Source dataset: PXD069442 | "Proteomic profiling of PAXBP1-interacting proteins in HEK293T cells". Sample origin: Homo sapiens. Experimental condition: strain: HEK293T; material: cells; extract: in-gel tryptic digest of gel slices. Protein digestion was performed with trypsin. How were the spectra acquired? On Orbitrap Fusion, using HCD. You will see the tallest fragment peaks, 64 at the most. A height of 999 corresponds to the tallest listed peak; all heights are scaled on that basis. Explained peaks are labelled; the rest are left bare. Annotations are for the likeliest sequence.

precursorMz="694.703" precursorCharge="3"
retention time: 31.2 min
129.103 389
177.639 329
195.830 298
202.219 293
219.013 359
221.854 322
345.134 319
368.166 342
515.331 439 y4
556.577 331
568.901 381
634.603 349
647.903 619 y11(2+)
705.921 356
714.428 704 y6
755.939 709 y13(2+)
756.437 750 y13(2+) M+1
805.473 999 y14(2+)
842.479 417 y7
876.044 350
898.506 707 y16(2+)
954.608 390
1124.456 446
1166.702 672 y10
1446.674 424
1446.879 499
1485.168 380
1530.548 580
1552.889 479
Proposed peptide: DGNGEVTDKPVKQAQVQIR
Estimated probability: 0.90
Elemental formula: C87H148N28O31 | Theoretical neutral mass: 2081.0865 Da | Bond coverage: 8 of 18 | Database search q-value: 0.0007 | Protein: Desmoglein-2 (DSG2, Q14126) | Organism: Homo sapiens | Residues whose order the peaks leave open: D1-N3, G4-E5, T7-D8, P10-K12, A14-Q15, V16-R19